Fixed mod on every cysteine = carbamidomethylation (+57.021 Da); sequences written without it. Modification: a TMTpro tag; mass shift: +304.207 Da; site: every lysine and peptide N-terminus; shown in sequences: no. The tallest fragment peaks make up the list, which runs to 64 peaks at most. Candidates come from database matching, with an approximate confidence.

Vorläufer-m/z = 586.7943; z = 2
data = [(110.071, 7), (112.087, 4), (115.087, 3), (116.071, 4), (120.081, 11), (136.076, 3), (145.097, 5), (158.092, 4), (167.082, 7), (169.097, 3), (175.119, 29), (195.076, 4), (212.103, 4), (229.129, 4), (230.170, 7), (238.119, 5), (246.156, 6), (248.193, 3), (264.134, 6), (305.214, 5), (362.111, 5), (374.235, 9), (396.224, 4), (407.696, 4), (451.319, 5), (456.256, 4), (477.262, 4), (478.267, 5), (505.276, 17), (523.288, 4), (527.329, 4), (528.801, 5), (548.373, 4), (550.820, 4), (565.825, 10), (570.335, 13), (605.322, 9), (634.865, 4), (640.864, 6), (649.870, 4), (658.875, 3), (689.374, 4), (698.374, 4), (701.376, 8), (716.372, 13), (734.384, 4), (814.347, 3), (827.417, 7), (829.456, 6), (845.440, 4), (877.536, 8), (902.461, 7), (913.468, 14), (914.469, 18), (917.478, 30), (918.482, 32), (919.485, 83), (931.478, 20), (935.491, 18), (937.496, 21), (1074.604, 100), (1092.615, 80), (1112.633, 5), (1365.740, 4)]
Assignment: S(+79.97)MPNLAR (fairly high)
Mods: phosphorylation on S1 | Monoisotopic mass: 1171.5745 Da | Mass error: -0.4 ppm | Bonds covered: 5 of 6
Ion assignments:
112.087: R-17 immonium
158.092: y1-17
175.119: y1
229.129: y2-17
246.156: y2
305.214: whole tag
456.256: y4-17
505.276: b2-98
570.335: y5
701.376: y6
716.372: b4-98
814.347: b4
829.456: b5-98

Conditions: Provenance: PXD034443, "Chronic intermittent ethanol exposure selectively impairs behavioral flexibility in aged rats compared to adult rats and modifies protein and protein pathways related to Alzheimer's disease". The analysed material came from Rattus norvegicus. The sample: material: hippocampus; time: young adult (8 weeks old at start); extract: phosphopeptide enrichment; tmt mix: ethanol gavage and water gavage rats; fraction: 3. The digest was prepared with trypsin. The instrument was Q Exactive HF.